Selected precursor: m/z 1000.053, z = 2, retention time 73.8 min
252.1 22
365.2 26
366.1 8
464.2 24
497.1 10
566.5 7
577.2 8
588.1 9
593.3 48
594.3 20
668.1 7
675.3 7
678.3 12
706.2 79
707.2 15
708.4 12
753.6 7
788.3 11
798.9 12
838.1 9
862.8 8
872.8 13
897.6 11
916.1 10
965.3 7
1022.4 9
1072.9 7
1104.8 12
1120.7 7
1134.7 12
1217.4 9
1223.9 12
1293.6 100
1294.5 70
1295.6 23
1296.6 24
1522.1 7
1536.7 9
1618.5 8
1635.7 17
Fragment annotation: 1293.6 = y12; 252.1 = b2; 365.2 = b3; 464.2 = b4; 593.3 = b5; 706.2 = b6; 678.3 = a6; 366.1 = b3 isotope; 594.3 = b5 isotope; 707.2 = b6 isotope; 1294.5 = y12 isotope
Top candidate: NHLVEIPPNLPSSLAELR - 0.90
Modified residues: none
Backbone bonds with an ion: 5 of 17
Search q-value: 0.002
Observed mass: 1998.091 Da

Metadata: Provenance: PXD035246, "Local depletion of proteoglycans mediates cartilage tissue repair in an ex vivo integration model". Source species: Sus scrofa domesticus. The sample: material: articular cartilage explant; medium: SILAC DMEM with 10% dialyzed FBS, heavy arginine and lysine. Digestion: trypsin. Spectra were recorded on Orbitrap Fusion Lumos using HCD fragmentation. The fragment scans are low resolution (about ±0.5 m/z).